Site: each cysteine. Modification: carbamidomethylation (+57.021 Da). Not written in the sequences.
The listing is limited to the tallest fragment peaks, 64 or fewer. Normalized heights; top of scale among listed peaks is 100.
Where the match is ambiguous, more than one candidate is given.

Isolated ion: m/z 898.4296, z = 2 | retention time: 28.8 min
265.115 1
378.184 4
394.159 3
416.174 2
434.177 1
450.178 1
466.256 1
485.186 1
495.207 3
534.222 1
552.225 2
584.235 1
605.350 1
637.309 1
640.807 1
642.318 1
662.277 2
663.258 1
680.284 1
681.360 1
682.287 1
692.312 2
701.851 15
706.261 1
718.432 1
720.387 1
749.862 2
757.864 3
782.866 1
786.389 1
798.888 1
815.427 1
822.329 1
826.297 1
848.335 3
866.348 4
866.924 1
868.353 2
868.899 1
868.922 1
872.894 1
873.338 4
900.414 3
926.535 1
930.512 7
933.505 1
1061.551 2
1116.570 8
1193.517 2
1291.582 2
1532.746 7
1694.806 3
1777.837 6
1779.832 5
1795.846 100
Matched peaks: [(378.184, "y3 +ACK"), (605.350, "y5 +VK"), (718.432, "y6 +L"), (930.512, "y8 +PD"), (1116.570, "y10 +GE"), (701.851, "y13 2+ +TGQ"), (1694.806, "y15 +YE"), (265.115, "b2 +TY"), (394.159, "b3 +E"), (495.207, "b4 +T"), (552.225, "b5 +G"), (680.284, "b6 +Q"), (866.348, "b8 +GE"), (642.318, "y12-H2O 2+"), (757.864, "y14-NH3 2+"), (534.222, "b5-H2O"), (662.277, "b6-H2O"), (663.258, "b6-NH3"), (848.335, "b8-H2O"), (1795.846, "precursor"), (416.174, "int(ETGQ)")]
Assignment: TYETGQGEPDLVKACK (prob. 99%)
PTMs: only the fixed ones
Error: -0.6 ppm
Share of listed intensity explained: 73%

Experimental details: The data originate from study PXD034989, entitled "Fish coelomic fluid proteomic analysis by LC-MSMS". Peptides were produced with trypsin as the protease. Measured on timsTOF Pro.